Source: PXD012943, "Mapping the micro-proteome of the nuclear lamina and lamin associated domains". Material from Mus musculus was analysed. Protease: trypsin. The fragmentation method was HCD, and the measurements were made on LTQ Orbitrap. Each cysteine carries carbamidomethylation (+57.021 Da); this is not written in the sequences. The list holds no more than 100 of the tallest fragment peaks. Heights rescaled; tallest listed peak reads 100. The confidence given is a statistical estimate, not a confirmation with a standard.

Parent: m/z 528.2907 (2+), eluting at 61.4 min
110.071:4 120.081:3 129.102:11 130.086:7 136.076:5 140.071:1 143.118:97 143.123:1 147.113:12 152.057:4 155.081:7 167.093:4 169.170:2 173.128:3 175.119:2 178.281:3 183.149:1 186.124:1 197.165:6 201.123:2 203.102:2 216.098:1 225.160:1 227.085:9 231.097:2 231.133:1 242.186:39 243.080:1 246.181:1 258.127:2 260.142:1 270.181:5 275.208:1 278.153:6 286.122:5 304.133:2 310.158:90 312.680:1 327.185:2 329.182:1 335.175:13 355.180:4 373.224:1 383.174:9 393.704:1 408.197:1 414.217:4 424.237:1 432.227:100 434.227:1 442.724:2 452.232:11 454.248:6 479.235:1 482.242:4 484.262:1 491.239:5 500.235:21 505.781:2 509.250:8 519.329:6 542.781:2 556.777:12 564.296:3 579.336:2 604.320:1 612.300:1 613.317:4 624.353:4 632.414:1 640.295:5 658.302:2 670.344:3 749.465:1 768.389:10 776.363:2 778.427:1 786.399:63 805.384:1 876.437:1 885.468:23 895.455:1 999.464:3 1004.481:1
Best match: IHYLPPGMK - very likely
Intensity explained: 26% | Bond coverage: 5 of 8 | Protein: Doublecortin domain containing 2b (Dcdc2b, F7BCK0) | Residues: 82-90 | Protein's organism: Mus musculus | Residues whose order the peaks leave open: I1-Y3, L4-P5
Ions assigned: 110.071 imm(H), 129.102 y_1-H2O+, 130.086 y_1-NH3+, 136.076 imm(Y), 147.113 y_1+, 260.142 y_2-H2O+, 278.153 y_2+, 286.122 internal PGM, 312.680 b_5++, 335.175 y_3+, 383.174 internal PPGM, 414.217 b_3+, 432.227 y_4+, 624.353 b_5+, 778.427 b_7+